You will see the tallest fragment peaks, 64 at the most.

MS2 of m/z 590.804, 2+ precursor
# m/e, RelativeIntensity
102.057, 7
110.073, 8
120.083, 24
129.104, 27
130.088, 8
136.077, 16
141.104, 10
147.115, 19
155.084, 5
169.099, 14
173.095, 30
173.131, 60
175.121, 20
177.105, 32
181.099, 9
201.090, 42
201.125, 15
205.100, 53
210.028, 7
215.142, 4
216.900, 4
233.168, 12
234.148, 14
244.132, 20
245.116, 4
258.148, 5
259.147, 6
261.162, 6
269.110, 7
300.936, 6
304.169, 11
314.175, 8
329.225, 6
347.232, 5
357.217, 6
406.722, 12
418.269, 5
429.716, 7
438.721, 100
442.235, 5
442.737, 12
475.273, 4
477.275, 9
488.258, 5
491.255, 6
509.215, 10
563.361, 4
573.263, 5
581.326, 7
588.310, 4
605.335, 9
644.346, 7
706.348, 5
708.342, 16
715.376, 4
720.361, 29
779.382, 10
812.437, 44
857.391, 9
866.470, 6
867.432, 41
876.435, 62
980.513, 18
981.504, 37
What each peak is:
147.12: y1 +K
477.28: y5
605.34: y6 +Q
720.36: y7 +D
867.43: y8 +F
980.51: y9 +I
201.09: b2 +AE
314.18: b3 +I
129.10: y1-H2O
130.09: y1-NH3
588.31: y6-NH3
173.10: a2
244.13: internal-GSV
102.06: imm(E)
120.08: imm(F)
Top candidate: AEIFDQSGSVK
P(correct): 98%
Modifications: none; Formula: C51H81N13O19; Theoretical neutral mass: 1179.5772 Da; Bonds covered: 6 of 10; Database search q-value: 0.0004; Order not shown by the fragments: A1-E2, S7-V10
Apparently also in the isolation window: GFVPASM(ox)VAER (2+, m/z 590.30): y1 175.12, b2 205.10, b3 304.17, y6 708.34, y7 779.38, b9 876.44

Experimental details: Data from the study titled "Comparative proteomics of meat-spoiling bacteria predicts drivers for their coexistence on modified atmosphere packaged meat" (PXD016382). Sample conditions: material: bacterial cells; medium: meat simulation medium; time: exponential growth phase. Digested with trypsin. MS instrument: Q Exactive HF-X | fragmentation: HCD.